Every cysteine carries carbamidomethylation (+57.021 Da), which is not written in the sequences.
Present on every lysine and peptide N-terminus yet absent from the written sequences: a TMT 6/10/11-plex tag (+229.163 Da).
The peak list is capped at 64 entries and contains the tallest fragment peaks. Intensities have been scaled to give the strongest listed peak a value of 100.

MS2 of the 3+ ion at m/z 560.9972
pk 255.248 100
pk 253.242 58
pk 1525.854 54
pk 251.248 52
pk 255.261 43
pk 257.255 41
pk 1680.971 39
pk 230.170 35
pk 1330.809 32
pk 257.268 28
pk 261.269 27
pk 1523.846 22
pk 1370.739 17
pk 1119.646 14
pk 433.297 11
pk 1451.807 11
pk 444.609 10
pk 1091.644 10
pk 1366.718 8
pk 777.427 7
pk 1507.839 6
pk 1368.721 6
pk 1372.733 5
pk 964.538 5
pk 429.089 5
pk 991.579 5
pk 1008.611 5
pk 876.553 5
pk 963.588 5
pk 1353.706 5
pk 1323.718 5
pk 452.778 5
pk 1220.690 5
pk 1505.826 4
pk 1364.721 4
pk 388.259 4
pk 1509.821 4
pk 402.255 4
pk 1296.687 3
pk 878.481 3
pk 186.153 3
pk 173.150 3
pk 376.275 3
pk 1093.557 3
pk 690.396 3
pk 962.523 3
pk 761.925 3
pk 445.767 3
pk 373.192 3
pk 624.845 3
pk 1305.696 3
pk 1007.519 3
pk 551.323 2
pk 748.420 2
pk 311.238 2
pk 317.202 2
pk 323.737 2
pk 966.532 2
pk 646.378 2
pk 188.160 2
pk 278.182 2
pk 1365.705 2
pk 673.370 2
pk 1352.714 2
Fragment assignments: 230.170: whole tag, 317.202: b(1), 376.275: y(1), 402.255: b(3)++, 433.297: y(2), 452.778: b(4)++, 551.323: b(6)-H2O++, 624.845: b(7)++, 673.370: y(4)-NH3, 690.396: y(4), 777.427: y(5), 878.481: y(6), 963.588: a(5), 991.579: b(5), 1007.519: y(7), 1091.644: a(6), 1119.646: b(6), 1305.696: b(8), 1680.971: precursor
Top hit: SKETSQEGK
Match probability: 0.90
PTMs: only the fixed ones; Molecular formula: C63[13C]12H128N15[15N]3O24; Calculated mass: 1679.9662 Da; Backbone bonds with an ion: 8 of 8; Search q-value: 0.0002; Protein match: Nucleolin (A0A3Q2CX89); Residues: 347-355; Species: Cyprinodon variegatus; Neutral mass: 1679.970 Da

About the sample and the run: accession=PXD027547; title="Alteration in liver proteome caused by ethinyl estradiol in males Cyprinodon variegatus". The sample was taken from Cyprinodon variegatus. Experimental condition: run type: fraction series; material: liver; sex: male; TMT mix: 5 ethinyl estradiol 100 ng/L pools and 5 solvent control (DMSO) pools; time: 7 days exposure. The proteins underwent trypsin digestion. Measurements were performed with LTQ Orbitrap Elite as the instrument.